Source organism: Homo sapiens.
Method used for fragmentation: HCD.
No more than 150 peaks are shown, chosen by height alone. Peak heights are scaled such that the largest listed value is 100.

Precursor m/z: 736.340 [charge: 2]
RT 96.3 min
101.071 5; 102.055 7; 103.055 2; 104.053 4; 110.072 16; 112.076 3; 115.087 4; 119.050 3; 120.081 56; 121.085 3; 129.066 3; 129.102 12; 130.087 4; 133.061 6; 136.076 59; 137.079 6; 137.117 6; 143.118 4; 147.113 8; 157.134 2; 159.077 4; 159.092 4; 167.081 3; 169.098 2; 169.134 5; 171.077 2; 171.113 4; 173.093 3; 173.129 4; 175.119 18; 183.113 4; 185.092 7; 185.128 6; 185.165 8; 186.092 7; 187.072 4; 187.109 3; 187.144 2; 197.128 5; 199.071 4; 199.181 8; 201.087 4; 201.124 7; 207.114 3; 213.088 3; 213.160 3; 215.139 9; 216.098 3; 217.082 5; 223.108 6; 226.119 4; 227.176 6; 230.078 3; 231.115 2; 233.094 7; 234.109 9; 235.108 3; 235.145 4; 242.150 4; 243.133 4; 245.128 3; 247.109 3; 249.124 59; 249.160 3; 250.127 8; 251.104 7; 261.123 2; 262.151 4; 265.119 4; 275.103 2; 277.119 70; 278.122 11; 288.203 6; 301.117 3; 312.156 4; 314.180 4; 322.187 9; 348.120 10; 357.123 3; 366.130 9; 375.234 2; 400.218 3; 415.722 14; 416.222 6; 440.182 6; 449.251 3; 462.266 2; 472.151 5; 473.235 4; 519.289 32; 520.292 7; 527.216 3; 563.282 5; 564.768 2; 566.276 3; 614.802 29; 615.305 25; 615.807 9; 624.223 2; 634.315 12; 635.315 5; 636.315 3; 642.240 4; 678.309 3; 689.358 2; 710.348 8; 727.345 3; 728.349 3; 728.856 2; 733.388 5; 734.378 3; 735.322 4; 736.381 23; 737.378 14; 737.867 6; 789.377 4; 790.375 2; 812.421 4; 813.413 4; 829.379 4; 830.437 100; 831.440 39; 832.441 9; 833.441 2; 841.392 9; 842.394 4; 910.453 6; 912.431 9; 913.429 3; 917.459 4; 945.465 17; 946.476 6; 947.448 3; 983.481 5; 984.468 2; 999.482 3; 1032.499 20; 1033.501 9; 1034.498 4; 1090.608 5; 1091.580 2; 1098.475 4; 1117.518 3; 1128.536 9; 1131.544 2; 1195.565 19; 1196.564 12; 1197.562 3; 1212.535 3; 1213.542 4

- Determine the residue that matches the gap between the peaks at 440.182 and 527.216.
  The observed gap, 87.034, agrees with the residue mass of serine (S), 87.032.

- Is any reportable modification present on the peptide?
  No modification to report.

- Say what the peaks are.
  175.119,y1
262.151,y2
375.234,y3
462.266,y4
519.289,y5
634.315,y6
733.388,y7
830.437,y8
415.722,y8 2+
945.465,y9
473.235,y9 2+
1032.499,y10
1195.565,y11
277.119,b2
440.182,b3
527.216,b4
642.240,b5
245.128,y2-NH3
812.421,y8-H2O
813.413,y8-NH3
249.124,a2
169.134,int PV-CO
173.129,int SI-CO
183.113,int SI-H2O
185.092,int DP-CO
197.128,int PV
201.124,int SI
213.088,int DP
223.108,int YS-CO
233.094,int YS-H2O
251.104,int YS
312.156,int DPV
348.120,int YSD-H2O
366.130,int YSD
102.055,Imm-E
120.081,Imm-F
136.076,Imm-Y
121.085,Imm-F iso1
137.079,Imm-Y iso1
250.127,a2 iso1
278.122,b2 iso1
416.222,y8 2+ iso1
520.292,y5 iso1
635.315,y6 iso1
636.315,y6 iso2
831.440,y8 iso1
832.441,y8 iso2
833.441,y8 iso3
946.476,y9 iso1
1033.501,y10 iso1
1034.498,y10 iso2
1196.564,y11 iso1
1197.562,y11 iso2

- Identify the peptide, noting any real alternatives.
  FEYSDPVDGSISR
Assignment confidence: 0.99

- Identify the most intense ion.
  What appears at m/z 830.437 is y8, namely the last 8 residues (PVDGSISR), charge 1+.

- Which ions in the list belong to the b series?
  b2, b3, b4 and b5.

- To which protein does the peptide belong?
  Phosphoglucomutase-1 (PGM1, P36871), residues 474 to 486.

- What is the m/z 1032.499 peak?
  m/z 1032.499, ion y10, the last 10 residues (SDPVDGSISR), charge 1+.